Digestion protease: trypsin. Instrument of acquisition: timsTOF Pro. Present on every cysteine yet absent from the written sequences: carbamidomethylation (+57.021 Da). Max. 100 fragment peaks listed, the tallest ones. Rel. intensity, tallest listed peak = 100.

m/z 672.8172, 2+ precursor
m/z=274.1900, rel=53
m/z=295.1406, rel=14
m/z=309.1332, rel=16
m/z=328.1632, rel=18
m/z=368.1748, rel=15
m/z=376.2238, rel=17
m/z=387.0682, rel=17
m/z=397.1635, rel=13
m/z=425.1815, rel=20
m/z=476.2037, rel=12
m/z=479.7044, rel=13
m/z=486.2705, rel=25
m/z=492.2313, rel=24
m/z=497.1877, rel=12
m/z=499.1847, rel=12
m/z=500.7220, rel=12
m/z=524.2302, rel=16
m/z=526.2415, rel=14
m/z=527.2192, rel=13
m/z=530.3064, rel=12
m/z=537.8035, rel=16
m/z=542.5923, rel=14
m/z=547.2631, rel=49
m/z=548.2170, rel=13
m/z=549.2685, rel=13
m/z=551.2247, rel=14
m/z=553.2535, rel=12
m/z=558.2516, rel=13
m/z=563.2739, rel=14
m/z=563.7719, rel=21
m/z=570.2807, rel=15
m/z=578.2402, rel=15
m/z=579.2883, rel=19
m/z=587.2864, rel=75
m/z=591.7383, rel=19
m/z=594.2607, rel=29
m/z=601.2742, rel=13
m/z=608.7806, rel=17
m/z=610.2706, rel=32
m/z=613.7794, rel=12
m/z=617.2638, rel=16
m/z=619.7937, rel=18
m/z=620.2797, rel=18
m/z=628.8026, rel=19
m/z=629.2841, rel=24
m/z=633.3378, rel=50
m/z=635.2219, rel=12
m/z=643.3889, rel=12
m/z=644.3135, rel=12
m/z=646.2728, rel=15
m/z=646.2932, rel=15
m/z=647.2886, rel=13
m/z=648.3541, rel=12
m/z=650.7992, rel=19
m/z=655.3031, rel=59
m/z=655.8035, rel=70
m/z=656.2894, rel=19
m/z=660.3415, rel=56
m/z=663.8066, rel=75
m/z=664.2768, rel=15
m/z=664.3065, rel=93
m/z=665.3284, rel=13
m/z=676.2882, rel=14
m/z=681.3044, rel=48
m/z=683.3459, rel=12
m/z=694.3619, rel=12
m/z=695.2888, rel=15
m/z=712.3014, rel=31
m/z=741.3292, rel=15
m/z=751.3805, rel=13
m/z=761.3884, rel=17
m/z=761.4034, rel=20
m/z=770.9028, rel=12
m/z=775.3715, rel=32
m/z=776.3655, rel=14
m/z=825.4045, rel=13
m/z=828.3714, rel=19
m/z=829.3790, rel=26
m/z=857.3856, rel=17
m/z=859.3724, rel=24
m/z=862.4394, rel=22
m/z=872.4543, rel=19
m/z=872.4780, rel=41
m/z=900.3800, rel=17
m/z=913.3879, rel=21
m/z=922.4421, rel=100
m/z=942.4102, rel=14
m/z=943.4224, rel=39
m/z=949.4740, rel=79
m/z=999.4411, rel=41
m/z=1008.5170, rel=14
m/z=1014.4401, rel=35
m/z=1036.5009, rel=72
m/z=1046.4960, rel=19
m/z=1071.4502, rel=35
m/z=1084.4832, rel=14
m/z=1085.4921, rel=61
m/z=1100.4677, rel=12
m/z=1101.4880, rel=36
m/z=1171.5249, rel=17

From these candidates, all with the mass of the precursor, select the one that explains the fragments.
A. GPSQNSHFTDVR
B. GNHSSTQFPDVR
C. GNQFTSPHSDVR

B
Matched b and y ions by option: 3 for A, 13 for B and 4 for C.

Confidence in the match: almost certain, 99%
Explained peaks: y2 (274.1900), b3 (309.1332), y4 (486.2705), b10-H2O^2 (527.2192), y10^2 (587.2864), y5 (633.3378), y11^2 (644.3135), precursor-H2O^2 (663.8066), precursor-NH3^2 (664.3065), b7 (712.3014), y6 (761.3884), b8 (859.3724), y7 (862.4394), y8 (949.4740), y9 (1036.5009), b10 (1071.4502)